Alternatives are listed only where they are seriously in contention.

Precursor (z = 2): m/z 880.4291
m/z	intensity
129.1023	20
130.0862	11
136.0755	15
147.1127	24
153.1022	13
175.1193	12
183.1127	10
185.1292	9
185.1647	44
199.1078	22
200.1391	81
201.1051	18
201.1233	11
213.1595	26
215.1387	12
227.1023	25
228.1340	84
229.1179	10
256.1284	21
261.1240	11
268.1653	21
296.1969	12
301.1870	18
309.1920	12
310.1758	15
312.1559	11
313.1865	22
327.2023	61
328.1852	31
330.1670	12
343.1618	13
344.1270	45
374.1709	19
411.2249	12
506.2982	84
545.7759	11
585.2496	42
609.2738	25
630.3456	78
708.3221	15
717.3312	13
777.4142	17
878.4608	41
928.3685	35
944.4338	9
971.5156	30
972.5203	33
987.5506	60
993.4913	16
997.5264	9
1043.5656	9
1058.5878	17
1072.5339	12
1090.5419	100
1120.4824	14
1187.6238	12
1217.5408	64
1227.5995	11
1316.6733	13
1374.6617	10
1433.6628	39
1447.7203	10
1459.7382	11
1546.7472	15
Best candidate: NLVPMDPN(+0.98)GLSDPYVK, probability 90%
Calculated mass: 1758.8498 Da
Explained intensity: 45%
Bonds covered: 7 of 15
Protein: Protein kinase C beta type (Prkcb, P68404)
Position in protein: 182-197
Taxon: Mus musculus
Residues whose order the peaks leave open: N1-L2, P4-D6, G9-D12, P13-V15
Annotated peaks:
129.1023	20	y1-H2O
130.0862	11	y1-NH3
136.0755	15	Imm-Y
147.1127	24	y1
153.1022	13	?
175.1193	12	?
183.1127	10	?
185.1292	9	?
185.1647	44	?
199.1078	22	?
200.1391	81	a2
201.1051	18	?
201.1233	11	?
213.1595	26	?
215.1387	12	?
227.1023	25	?
228.1340	84	b2
229.1179	10	?
256.1284	21	?
261.1240	11	?
268.1653	21	?
296.1969	12	?
301.1870	18	?
309.1920	12	b3-H2O
310.1758	15	b3-NH3
312.1559	11	?
313.1865	22	?
327.2023	61	b3
328.1852	31	?
330.1670	12	?
343.1618	13	?
344.1270	45	internal PMD
374.1709	19	?
411.2249	12	?
506.2982	84	y4
545.7759	11	y10++
585.2496	42	internal PN(+0.98)GLSD
609.2738	25	?
630.3456	78	?
708.3221	15	y13-H2O++
717.3312	13	y13++
777.4142	17	?
878.4608	41	y8
928.3685	35	?
944.4338	9	?
971.5156	30	?
972.5203	33	?
987.5506	60	?
993.4913	16	y9
997.5264	9	?
1043.5656	9	?
1058.5878	17	?
1072.5339	12	y10-H2O
1090.5419	100	y10
1120.4824	14	?
1187.6238	12	?
1217.5408	64	?
1227.5995	11	?
1316.6733	13	?
1374.6617	10	?
1433.6628	39	y13
1447.7203	10	?
1459.7382	11	?
1546.7472	15	?

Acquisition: The sample material stems from Mus musculus. Recorded for this sample: genotype: wild type. The sample was digested using trypsin. The instrument in this experiment was Q Exactive Plus; ions were fragmented by HCD.